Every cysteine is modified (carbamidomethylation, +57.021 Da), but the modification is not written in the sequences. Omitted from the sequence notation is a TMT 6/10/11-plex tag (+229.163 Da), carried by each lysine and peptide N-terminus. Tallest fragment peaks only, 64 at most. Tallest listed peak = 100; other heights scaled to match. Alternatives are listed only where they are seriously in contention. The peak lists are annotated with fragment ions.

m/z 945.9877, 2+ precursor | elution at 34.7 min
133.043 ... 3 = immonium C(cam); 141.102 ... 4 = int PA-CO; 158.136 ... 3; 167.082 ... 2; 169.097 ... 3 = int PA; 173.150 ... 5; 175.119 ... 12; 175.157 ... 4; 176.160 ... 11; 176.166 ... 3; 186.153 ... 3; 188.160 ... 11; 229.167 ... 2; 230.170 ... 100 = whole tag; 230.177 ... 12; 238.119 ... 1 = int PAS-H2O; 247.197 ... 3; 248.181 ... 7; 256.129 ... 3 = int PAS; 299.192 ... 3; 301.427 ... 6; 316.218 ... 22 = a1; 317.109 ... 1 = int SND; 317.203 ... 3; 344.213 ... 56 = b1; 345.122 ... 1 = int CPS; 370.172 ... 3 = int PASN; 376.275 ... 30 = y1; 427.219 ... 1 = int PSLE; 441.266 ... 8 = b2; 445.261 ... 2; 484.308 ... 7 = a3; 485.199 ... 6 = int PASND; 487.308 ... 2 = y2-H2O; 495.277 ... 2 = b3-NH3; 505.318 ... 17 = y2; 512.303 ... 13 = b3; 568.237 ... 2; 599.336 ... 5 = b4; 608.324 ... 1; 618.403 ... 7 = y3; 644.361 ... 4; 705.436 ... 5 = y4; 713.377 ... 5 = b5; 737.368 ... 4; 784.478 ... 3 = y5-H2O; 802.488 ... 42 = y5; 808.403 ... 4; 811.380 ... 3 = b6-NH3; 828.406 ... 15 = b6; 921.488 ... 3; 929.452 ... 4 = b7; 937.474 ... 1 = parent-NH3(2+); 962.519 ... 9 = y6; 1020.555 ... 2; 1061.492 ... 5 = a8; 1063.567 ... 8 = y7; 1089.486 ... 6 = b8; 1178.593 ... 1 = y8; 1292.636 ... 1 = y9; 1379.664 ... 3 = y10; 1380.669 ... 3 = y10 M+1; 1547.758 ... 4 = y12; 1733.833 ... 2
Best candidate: NPASNDTCPSLEK [confident, 99%]
Modifications: only the fixed ones; Calculated mass: 1889.9559 Da; Error: +2.6 ppm; Bonds covered: 12 of 12; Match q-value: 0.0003; Protein: Junctophilin-1 (Jph1, Q9ET80); Organism: Mus musculus

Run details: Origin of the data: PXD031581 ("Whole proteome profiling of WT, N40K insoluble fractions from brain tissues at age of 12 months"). Material from Mus musculus was analysed. Sample details: run type: fraction series; material: hippocampus; time: 12 months of age; extract: RIPA-insoluble fraction (8 M urea, 2% SDS); tmt mix: wild type and N40K transgenic; fraction: 34. The sample was digested using trypsin. Mass spectrometer Q Exactive HF, fragmentation HCD.